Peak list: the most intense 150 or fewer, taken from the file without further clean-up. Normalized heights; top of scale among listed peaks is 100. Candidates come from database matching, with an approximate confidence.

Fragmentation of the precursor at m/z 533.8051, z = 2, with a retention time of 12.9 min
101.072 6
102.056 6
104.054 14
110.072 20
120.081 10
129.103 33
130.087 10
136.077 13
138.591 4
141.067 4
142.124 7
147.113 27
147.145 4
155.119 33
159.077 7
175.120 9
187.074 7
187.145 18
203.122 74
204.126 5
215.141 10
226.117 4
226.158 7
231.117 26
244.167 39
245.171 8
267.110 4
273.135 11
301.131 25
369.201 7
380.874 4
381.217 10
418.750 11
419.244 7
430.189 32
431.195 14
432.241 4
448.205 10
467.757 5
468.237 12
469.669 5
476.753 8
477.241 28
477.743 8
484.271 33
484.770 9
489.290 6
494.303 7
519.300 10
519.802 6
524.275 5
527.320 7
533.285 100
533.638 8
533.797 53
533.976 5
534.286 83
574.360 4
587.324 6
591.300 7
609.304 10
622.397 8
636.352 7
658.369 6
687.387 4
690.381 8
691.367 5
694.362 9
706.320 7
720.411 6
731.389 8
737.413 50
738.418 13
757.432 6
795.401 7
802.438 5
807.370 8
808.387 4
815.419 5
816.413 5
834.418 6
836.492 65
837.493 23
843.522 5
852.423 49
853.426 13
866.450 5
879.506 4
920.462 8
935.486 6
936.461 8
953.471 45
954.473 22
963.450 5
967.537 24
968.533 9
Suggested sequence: VMVDKIAYK (0.99)
Modifications: none | Chemical formula: C49H83N11O13S | Calculated monoisotopic mass: 1065.5893 Da | Mass error: +6.0 ppm | Bond coverage: 8 of 8 | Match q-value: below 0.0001 | Measured neutral mass: 1065.596 Da
Matched peaks:
M immonium	104.054
y1-H2O	129.103
y1-NH3	130.087
Y immonium	136.077
y1	147.113
a2	203.122
a2 isotope	204.126
b2	231.117
y3	381.217
y7 2+	418.750
y8 2+	484.271
y8 2+ isotope	484.770
y4	494.303
y5	622.397
y6	737.413
y6 isotope	738.418
b7	757.432
y7	836.492
y7 isotope	837.493
y8	967.537
y8 isotope	968.533

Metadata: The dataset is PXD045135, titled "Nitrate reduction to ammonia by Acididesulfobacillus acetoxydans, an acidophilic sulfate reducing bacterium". The sample originates from Acididesulfobacillus acetoxydans. Recorded for this sample: strain: DSM 29876; material: cells; medium: anoxic basal medium with glycerol and yeast extract; time: mid-exponential phase; treatment: nitrate as electron acceptor (20 mM nitrate). Proteolytic enzyme: trypsin. Instrument and fragmentation method: Orbitrap Exploris 480, HCD.